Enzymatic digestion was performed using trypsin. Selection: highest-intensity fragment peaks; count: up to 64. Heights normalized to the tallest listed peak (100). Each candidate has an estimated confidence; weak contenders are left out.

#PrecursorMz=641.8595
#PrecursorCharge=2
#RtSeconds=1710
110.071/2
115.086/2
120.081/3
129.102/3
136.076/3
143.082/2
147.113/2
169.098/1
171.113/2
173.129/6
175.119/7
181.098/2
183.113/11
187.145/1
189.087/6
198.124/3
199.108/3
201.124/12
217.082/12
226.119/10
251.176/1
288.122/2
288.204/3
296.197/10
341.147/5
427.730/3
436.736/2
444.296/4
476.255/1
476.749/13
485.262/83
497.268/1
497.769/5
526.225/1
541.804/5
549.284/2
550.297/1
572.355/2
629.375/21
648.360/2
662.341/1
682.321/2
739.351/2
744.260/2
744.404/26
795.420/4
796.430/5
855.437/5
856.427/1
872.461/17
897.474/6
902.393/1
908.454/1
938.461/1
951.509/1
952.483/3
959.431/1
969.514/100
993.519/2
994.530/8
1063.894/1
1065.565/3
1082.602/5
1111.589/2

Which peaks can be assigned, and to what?
y1 +R = 175.119 | y2 +I = 288.204 | y4 +GV = 444.296 | y5 +Q = 572.355 | y6 +G = 629.375 | y7 +D = 744.404 | y8 +Q = 872.461 | y8++ = 436.736 | y9 +P = 969.514 | y9++ = 485.262 | y10 +I = 1082.602 | y10++ = 541.804 | b2 +VT = 201.124 | y8-NH3 = 855.437 | y8-H2O++ = 427.730 | y9-H2O = 951.509 | y9-NH3 = 952.483 | y9-H2O++ = 476.255 | y9-NH3++ = 476.749 | y10-NH3 = 1065.565 | b2-H2O = 183.113 | b3-H2O = 296.197 | a2 = 173.129 | int(PQ-CO) = 198.124 | int(PQ) = 226.119 | int(PQD) = 341.147 | int(PQDGQ) = 526.225

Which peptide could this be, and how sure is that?
VTIPQDGQGVIR
ID confidence: 99%

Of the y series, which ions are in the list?
y1, y2, y4, y5, y6, y7, y8, y9 and y10.

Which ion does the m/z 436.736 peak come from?
The peak at m/z 436.736 is y8++: the last 8 residues (QDGQGVIR), charge 2+.